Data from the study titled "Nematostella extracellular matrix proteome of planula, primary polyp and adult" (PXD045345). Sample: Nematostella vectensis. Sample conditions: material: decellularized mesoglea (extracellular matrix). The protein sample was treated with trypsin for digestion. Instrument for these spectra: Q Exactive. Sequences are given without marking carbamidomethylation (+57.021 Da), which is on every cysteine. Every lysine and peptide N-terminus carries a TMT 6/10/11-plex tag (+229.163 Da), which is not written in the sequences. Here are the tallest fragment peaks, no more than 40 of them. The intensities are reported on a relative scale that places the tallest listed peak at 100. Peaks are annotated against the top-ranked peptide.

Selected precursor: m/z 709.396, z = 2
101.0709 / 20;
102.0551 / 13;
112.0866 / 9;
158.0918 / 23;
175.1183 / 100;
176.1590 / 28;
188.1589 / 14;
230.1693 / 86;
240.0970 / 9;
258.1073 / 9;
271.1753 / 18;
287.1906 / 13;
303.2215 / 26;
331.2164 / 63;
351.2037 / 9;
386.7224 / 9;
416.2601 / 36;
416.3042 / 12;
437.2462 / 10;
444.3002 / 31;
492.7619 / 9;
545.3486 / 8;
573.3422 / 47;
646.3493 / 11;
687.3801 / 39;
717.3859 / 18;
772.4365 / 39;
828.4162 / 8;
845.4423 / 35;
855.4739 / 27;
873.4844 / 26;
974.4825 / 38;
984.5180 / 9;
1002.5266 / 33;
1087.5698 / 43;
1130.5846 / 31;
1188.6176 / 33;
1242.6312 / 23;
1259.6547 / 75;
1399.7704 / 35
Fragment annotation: 175.1183 y1, 416.2601 y3, 646.3493 y5, 717.3859 y6, 845.4423 y7, 974.4825 y8, 1087.5698 y9, 331.2164 b1, 444.3002 b2, 573.3422 b3, 772.4365 b5, 873.4844 b6, 1002.5266 b7, 1130.5846 b8, 158.0918 y1-NH3, 271.1753 y2-NH3, 828.4162 y7-NH3, 855.4739 b6-H2O, 984.5180 b7-H2O, 303.2215 a1, 416.3042 a2, 545.3486 a3, 240.0970 internal-EQ-H2O, 258.1073 internal-EQ, 101.0709 imm(Q), 102.0551 imm(E), 112.0866 imm(R-NH3), 230.1693 cleaved tag
Shortlist:
#1 TIEQATEQIR	near certain
Modified residues: only the fixed ones | Share of listed intensity explained: 74% | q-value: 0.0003 | Protein match: Tektin (NEMVEDRAFT_v1g243989, A7SAK1) | Location: 153-162 | Organism: Nematostella vectensis | Observed mass: 1416.777 Da